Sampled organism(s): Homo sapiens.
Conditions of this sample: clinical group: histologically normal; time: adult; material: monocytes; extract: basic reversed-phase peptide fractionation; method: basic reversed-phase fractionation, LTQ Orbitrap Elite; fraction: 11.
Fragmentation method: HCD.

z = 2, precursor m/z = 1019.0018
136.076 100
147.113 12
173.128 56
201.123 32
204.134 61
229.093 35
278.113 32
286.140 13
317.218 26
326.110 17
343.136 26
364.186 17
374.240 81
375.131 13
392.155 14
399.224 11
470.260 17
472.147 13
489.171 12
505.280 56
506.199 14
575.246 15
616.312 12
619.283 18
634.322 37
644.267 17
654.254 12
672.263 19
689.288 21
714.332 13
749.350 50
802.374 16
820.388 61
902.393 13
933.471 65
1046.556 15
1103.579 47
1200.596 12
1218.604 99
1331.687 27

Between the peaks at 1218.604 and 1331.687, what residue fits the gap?
Peak-to-peak difference 113.083; matches leucine or isoleucine (L/I), residue mass 113.084.

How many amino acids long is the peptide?
Length: 19 residues.

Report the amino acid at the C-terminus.
The residue is lysine (K).

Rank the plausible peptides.
SLYNNNLN(+0.98)GILADEMGLGK - 0.99

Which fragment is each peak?
Imm-Y at 136.08, y_1 at 147.11, a_2 at 173.13, b_2 at 201.12, y_2 at 204.13, internal NN at 229.09, internal YN at 278.11, internal LN(+0.98)G at 286.14, y_3 at 317.22, internal NNN at 343.14, b_3 at 364.19, y_4 at 374.24, internal YNN at 392.16, internal LN(+0.98)GI at 399.22, y_5 at 505.28, internal YNNN at 506.20, b_5-NH3 at 575.25, y_6-H2O at 616.31, y_6 at 634.32, b_6-NH3 at 689.29, y_7 at 749.35, b_7-NH3 at 802.37, y_8 at 820.39, y_9 at 933.47, y_10 at 1046.56, y_11 at 1103.58, b_11-NH3 at 1200.60, y_12 at 1218.60, y_13 at 1331.69

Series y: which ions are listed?
y1, y2, y3, y4, y5, y6, y7, y8, y9, y10, y11, y12 and y13.

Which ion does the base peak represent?
m/z 136.076 is Imm-Y: the immonium ion of tyrosine.

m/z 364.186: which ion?
The peak at m/z 364.186 is b_3: the first 3 residues (SLY), charge 1+.